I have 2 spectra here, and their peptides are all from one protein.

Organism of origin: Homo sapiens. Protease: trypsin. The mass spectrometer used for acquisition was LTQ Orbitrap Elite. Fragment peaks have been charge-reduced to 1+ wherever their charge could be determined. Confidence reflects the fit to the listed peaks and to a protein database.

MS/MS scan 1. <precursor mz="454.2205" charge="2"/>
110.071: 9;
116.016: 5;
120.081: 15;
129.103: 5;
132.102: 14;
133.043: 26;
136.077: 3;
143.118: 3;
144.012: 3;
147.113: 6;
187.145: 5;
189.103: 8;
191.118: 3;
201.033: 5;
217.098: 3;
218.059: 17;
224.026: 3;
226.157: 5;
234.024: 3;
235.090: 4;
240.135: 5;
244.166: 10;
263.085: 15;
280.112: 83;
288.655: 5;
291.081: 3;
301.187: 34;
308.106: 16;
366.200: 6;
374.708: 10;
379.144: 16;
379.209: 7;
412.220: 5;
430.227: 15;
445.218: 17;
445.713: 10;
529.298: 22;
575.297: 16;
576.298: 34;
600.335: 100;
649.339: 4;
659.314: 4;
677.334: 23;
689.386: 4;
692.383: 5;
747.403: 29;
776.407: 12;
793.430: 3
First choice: C[+57.0215]FAVEGPK - 0.99
Annotation:
- y6, 600.335
- a2, 280.112
- y3, 301.187
- y7, 747.403
- a1, 133.043
- y5, 529.298
- prec-H2O++, 445.218
- b2, 308.106
- b3, 379.144
- y4, 430.227
- immonium F, 120.081
- y2, 244.166
- prec-NH3++, 445.713
- y1, 147.113
- y1-H2O, 129.103
- y2-H2O, 226.157
- y4-H2O, 412.220

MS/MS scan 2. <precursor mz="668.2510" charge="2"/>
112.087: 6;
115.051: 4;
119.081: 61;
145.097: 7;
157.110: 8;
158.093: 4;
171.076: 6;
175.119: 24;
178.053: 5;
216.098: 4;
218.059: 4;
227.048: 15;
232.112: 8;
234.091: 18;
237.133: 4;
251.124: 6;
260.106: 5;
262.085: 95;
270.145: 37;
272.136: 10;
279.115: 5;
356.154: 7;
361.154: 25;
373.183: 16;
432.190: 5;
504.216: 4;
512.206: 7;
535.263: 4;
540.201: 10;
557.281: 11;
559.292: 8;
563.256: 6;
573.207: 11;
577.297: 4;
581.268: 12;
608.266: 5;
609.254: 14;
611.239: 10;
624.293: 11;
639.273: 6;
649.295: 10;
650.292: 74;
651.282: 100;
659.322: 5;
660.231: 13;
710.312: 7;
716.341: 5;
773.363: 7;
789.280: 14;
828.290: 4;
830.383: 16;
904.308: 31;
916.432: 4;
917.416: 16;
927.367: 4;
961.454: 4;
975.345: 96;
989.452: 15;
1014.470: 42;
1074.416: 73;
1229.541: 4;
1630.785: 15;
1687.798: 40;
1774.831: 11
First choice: TC[+57.0215]VADESHAGC[+57.0215]E - 0.99
Annotation:
- y9, 975.345
- b2, 262.085
- y10, 1074.416
- y8, 904.308
- b3, 361.154
- a2, 234.091
- y7, 789.280
- y5, 573.207
- b4, 432.190

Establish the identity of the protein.
Albumin (ALB, P02769, Bos taurus).

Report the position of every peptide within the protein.
TCVADESHAGCE (76-87), CFAVEGPK (590-597).

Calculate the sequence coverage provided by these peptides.
3% of the protein: 20 of 607 residues.